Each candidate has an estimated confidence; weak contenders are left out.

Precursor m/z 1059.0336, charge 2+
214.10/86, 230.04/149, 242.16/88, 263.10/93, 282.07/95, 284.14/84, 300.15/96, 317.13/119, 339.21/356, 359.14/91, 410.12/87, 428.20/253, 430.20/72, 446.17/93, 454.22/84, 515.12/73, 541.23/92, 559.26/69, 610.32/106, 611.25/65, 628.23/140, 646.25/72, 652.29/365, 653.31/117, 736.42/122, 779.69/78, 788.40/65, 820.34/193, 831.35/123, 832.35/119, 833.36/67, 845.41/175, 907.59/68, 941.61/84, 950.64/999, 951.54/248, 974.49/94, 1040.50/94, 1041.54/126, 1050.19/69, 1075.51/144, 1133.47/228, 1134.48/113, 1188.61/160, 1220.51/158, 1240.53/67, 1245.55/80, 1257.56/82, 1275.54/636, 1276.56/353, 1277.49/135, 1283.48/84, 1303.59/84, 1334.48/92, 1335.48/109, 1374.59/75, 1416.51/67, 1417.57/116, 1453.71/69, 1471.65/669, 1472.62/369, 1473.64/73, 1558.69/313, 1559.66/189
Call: ESTQLSPADLTEGK(+8.01)PTDPSK(+8.01)
Confidence in the match: 99%
Mods: a heavy SILAC label on K14 and a heavy SILAC label on K20
Chemical formula: C76[13C]12H145N19[15N]4O36
Theoretical neutral mass: 2116.0507 Da
Mass error: +0.9 ppm
Share of listed intensity explained: 44%
Backbone bonds with an ion: 14 of 19
Source protein: RNA cytosine C(5)-methyltransferase NSUN2 (NSUN2, Q08J23)
Species: Homo sapiens
Residues the ladder does not order: E1-Q4, P15-T16, S19-K20
Ions assigned:
214.10/86 = none, 230.04/149 = none, 242.16/88 = y(2), 263.10/93 = none, 282.07/95 = none, 284.14/84 = none, 300.15/96 = b(3)-18, 317.13/119 = none, 339.21/356 = y(3), 359.14/91 = none, 410.12/87 = none, 428.20/253 = b(4)-18, 430.20/72 = none, 446.17/93 = b(4), 454.22/84 = y(4), 515.12/73 = none, 541.23/92 = b(5)-18, 559.26/69 = b(5), 610.32/106 = none, 611.25/65 = none, 628.23/140 = b(6)-18, 646.25/72 = b(6), 652.29/365 = y(6), 653.31/117 = y(6) isotope, 736.42/122 = y(14)^2+, 779.69/78 = none, 788.40/65 = y(7), 820.34/193 = none, 831.35/123 = none, 832.35/119 = none, 833.36/67 = none, 845.41/175 = y(8), 907.59/68 = none, 941.61/84 = none, 950.64/999 = none, 951.54/248 = none, 974.49/94 = y(9), 1040.50/94 = none, 1041.54/126 = none, 1050.19/69 = precursor-18^2+, 1075.51/144 = y(10), 1133.47/228 = none, 1134.48/113 = none, 1188.61/160 = y(11), 1220.51/158 = none, 1240.53/67 = none, 1245.55/80 = none, 1257.56/82 = none, 1275.54/636 = none, 1276.56/353 = none, 1277.49/135 = none, 1283.48/84 = none, 1303.59/84 = y(12), 1334.48/92 = none, 1335.48/109 = none, 1374.59/75 = y(13), 1416.51/67 = none, 1417.57/116 = none, 1453.71/69 = y(14)-18, 1471.65/669 = y(14), 1472.62/369 = y(14) isotope, 1473.64/73 = none, 1558.69/313 = y(15), 1559.66/189 = y(15) isotope

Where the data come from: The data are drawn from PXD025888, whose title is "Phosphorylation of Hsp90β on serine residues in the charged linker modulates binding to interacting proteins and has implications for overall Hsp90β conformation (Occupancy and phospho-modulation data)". Species of origin: Homo sapiens. MS/MS acquired on Orbitrap Fusion. Expect fragment mass errors of up to 0.5 m/z.